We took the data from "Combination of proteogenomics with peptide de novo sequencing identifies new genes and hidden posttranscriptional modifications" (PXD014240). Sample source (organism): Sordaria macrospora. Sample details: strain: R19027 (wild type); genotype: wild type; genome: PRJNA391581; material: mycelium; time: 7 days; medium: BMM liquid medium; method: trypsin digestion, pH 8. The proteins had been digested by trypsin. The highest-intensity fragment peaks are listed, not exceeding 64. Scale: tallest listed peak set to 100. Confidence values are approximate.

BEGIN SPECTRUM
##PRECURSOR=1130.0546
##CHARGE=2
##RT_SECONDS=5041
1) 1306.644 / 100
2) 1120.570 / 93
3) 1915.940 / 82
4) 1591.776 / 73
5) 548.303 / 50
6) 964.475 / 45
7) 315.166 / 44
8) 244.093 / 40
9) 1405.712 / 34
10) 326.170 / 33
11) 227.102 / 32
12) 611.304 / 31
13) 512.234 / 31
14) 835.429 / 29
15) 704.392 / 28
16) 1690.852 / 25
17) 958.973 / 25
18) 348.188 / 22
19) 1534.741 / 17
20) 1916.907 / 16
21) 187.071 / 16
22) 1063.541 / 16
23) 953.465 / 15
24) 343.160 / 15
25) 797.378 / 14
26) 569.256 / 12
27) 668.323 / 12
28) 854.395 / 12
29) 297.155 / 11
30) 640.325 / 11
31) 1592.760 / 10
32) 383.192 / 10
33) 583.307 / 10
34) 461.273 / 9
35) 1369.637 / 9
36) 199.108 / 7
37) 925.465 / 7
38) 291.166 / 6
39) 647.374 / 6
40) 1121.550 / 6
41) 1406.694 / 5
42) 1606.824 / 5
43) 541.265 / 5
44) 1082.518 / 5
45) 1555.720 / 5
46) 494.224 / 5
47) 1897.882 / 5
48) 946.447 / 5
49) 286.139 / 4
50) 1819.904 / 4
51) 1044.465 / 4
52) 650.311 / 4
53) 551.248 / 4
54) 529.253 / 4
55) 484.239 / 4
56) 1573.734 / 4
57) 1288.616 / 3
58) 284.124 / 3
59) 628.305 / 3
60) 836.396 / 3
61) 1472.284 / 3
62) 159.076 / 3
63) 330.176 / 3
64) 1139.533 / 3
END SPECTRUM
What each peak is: 291.166 -> y3 +SGK, 348.188 -> y4 +G, 461.273 -> y5 +L, 548.303 -> y6 +S, 647.374 -> y7 +V, 704.392 -> y8 +G, 835.429 -> y9 +M, 964.475 -> y10 +E, 1063.541 -> y11 +V, 1120.570 -> y12 +G, 1306.644 -> y13 +W, 1405.712 -> y14 +V, 1534.741 -> y15 +E, 1591.776 -> y16 +G, 1690.852 -> y17 +V, 1819.904 -> y18 +E, 958.973 -> y19^2 +P, 187.071 -> b2 +GE, 244.093 -> b3 +G, 343.160 -> b4 +V, 569.256 -> b6 +PE, 668.323 -> b7 +V, 854.395 -> b9 +GE, 953.465 -> b10 +V, 1139.533 -> b11 +W, 1555.720 -> b15, 330.176 -> y4-H2O, 551.248 -> b6-H2O, 650.311 -> b7-H2O, 159.076 -> a2, 315.166 -> a4, 541.265 -> a6, 640.325 -> a7, 925.465 -> a10, 1121.550 -> prec-NH3^2, 199.108 -> int(PE-CO), 227.102 -> int(PE), 286.139 -> int(EGV), 326.170 -> int(VPE), 383.192 -> int(EGVP), 512.234 -> int(PEVGE), 611.304 -> int(PEVGEV)
Call: GEGVPEVGEVWGVEMGVSLGSGK, probability 99%
Formula: C98H155N25O34S; Theoretical neutral mass: 2258.0889 Da; Precursor mass error: +2.5 ppm; Intensity explained: 82%; Source protein: Curved DNA-binding protein (SMACR_01860, A0A8S8ZYR5); Species: Sordaria macrospora